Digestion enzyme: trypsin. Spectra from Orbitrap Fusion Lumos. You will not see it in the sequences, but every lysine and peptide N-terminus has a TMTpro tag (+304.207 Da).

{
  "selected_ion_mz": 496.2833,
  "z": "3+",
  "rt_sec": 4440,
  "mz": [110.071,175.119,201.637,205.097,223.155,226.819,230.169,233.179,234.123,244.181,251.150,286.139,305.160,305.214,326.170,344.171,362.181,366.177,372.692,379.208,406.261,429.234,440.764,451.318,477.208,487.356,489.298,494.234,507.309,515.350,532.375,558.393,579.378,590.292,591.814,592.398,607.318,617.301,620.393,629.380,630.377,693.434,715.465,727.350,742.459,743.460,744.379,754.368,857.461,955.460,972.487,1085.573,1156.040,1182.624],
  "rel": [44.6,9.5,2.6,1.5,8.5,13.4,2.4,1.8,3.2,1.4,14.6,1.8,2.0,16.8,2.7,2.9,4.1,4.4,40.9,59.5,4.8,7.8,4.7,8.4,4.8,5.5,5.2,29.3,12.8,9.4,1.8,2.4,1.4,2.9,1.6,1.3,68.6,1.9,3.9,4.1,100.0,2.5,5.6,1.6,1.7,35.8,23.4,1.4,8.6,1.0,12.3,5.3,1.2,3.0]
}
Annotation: y1 175.119, y3 379.208, y4 494.234, y5 607.318, y6 744.379, y6(2+) 372.692, y7 857.461, y7(2+) 429.234, y8 972.487, y9 1085.573, b2 515.350, b3 630.377, b4 743.460, b5(2+) 440.764, y2-17 305.160, y3-17 362.181, y4-17 477.208, y5-17 590.292, y6-17 727.350, y8-17 955.460, a2 487.356, a4 715.465, internal GF 205.097, internal LH-28 223.155, internal LH 251.150, internal LDG 286.139, internal DLH 366.177, imm(H) 110.071, intact tag 305.214
Candidate: PIDLHLDGFR
Confidence: high
Chemical formula: C62[13C]7H108N16[15N]2O18
Calculated mass: 1485.8265 Da
Share of listed intensity explained: 86%
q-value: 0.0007
Species: Bdellovibrio bacteriovorus